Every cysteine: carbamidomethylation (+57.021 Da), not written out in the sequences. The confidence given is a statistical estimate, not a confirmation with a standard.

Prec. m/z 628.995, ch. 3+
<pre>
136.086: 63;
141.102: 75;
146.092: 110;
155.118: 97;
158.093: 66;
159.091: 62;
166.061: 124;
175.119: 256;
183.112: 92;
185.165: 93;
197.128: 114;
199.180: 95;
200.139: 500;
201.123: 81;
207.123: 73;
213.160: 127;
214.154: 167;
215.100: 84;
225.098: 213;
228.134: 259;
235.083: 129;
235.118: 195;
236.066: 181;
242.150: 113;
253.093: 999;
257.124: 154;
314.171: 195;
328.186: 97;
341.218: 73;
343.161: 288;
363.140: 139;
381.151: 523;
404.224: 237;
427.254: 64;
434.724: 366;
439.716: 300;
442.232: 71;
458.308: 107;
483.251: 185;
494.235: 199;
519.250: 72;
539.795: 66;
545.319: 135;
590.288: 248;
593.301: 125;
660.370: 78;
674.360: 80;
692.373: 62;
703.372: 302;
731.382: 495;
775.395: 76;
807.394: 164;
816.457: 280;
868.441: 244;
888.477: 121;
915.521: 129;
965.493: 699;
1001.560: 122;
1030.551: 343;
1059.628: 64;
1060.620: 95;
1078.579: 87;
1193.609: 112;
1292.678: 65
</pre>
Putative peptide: DHQIVVDIPHGEAWLR - 99%
Molecular formula: C85H129N25O24
Share of listed intensity explained: 58%
Bonds covered: 12 of 15
From protein: NAD(P)H-flavin reductase (fre, P0AEN3)
Protein positions: 84-99
Measured neutral mass: 1883.963 Da
Assignments: 253.093 b2; 965.493 y8; 381.151 b3; 731.382 y6; 434.724 y7 2+; 175.119 y1; 868.441 y7; 225.098 a2; 494.235 b4; 314.171 internal-VVD; 235.118 internal-PH; 483.251 y8 2+; 214.154 internal-QI-CO; 807.394 b7; 363.140 b3-H2O; 545.319 y4; 235.083 b2-H2O; 213.160 internal-IV; 593.301 b5; 242.150 internal-QI; 1193.609 y10; 328.186 internal-VDI; 185.165 internal-IV-CO; 1078.579 y9; 215.100 internal-VD; 674.360 y5; 207.123 internal-PH-CO; 341.218 internal-QIV; 158.093 y1-NH3; 539.795 y9 2+; 1292.678 y11; 427.254 internal-IVVD; 692.373 b6; 159.091 imm(W)

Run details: The sample material stems from Escherichia coli. Protease used: trypsin. Run on Q Exactive, fragmented with HCD.